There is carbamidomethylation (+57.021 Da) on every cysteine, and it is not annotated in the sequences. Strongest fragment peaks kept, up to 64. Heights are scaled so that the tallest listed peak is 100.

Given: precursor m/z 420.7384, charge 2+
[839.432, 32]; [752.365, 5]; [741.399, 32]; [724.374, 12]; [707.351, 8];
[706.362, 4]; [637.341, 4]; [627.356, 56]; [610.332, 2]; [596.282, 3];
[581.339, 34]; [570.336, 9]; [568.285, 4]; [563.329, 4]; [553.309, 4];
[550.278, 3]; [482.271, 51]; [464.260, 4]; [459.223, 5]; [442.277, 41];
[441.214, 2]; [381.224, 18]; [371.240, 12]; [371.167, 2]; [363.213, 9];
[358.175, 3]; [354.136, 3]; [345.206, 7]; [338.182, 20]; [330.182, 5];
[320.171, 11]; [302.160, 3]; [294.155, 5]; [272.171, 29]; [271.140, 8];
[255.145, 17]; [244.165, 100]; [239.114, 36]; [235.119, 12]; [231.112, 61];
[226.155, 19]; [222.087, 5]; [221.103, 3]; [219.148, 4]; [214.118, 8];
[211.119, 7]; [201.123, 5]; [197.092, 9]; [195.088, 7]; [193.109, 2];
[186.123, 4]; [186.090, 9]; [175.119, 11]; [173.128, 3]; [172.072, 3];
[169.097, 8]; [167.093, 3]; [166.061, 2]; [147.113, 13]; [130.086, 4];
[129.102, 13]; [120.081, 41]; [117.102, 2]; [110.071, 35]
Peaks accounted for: y6 = 627.356, y4 = 442.277, y7 = 741.399, y2 = 272.171, y2-NH3 = 255.145, y3 = 371.240, y7-NH3 = 724.374, y1 = 175.119, y5 = 570.336, b2-NH3 = 197.092, b3 = 271.140, b2 = 214.118, y5-NH3 = 553.309, a2 = 186.123, y6-NH3 = 610.332, NGQA internal = 371.167
Candidates, best first:
  VNGQAVPR - firm
Mods: none | Chemical formula: C35H61N13O11 | Monoisotopic mass: 839.4613 Da | Precursor error: +1.1 ppm | Share of listed intensity explained: 28% | Order taken from the database: none

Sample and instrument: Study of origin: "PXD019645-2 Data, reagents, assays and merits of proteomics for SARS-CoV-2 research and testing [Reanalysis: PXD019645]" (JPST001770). The peptides come from proteins digested with trypsin. Measurements were performed with Orbitrap Fusion Lumos as the instrument.